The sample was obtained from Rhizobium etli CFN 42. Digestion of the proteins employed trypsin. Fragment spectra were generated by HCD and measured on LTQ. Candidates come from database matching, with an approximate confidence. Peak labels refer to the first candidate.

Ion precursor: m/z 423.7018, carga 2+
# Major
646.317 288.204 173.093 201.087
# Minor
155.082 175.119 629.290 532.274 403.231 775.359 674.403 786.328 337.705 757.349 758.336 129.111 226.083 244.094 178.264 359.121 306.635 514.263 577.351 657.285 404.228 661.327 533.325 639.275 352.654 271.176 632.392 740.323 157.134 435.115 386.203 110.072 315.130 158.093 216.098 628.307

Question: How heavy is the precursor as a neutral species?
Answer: The expression (m/z − 1.00728) × 2 evaluates to 845.389 Da.

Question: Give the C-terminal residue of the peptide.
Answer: The residue is arginine (R).

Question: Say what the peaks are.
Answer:
175.119	y1+ +R
288.204	y2+ +L
403.231	y3+ +D
532.274	y4+ +E
646.317	y5+ +N
775.359	y6+ +E
201.087	b2+ +AE
315.130	b3+ +N
158.093	y1-NH3+
271.176	y2-NH3+
386.203	y3-NH3+
514.263	y4-H2O+
628.307	y5-H2O+
629.290	y5-NH3+
757.349	y6-H2O+
758.336	y6-NH3+
173.093	a2+
216.098	internal EN-CO
226.083	internal EN-H2O
244.094	internal EN
359.121	internal NED

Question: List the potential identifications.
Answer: AENEDLR
Conf.: 99%

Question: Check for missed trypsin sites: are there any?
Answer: No missed cleavages.

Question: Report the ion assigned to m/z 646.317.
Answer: m/z 646.317 is labelled y5+, which refers to the last 5 residues (NEDLR), charge 1+.